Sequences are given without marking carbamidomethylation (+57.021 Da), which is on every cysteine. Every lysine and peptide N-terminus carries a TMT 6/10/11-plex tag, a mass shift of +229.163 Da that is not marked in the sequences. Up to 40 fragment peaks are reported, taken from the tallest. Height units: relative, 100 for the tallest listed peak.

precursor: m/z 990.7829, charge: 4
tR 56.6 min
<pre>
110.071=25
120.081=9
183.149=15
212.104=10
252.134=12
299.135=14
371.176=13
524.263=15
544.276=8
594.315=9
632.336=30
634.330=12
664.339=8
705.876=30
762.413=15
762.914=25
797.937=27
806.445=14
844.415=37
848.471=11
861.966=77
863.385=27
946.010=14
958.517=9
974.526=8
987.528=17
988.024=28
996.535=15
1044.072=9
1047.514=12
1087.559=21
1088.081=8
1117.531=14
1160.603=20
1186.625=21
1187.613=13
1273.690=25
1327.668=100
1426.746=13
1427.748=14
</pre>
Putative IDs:
1. STTDNDIALLHLAQPATLSQTIVPICLPDSGLAER (fairly high, 90%)
Precursor error: +3.7 ppm; Explained intensity: 73%; Cleavages seen: 15 of 34; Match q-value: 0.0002; Source protein: Vitamin K-dependent protein C (PROC, P04070); Protein positions: 294-328; Protein's organism: Homo sapiens; Measured neutral mass: 3959.102 Da; Order not fixed by the main ion series: S1-D4, N5-A8, P15-A16, L18-I22, P24-I25, C26-L27, P28-D29, S30-R35
Peak identities: imm H at 110.071; int(PIC) at 371.176; y6 at 632.336; b4 at 634.330; y12(2+) at 664.339; b11(2+) at 705.876; b12(2+) at 762.413; b12(2+) iso1 at 762.914; b13(2+) at 797.937; y8 at 844.415; b14(2+) at 861.966; b16(2+) at 946.010; b17-H2O(2+) at 987.528; b17-NH3(2+) at 988.024; b17(2+) at 996.535; b18-H2O(2+) at 1044.072; b8 at 1047.514; b19-NH3(2+) at 1088.081; y10 at 1117.531; b9 at 1160.603; b10 at 1273.690; y12 at 1327.668; y13 at 1426.746; y13 iso1 at 1427.748

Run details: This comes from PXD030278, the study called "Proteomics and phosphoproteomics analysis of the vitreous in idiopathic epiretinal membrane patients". This sample is of Homo sapiens origin. The sample: material: vitreous humor. The proteins had been digested by trypsin. The fragmentation method was HCD, and the measurements were made on Orbitrap Exploris 480.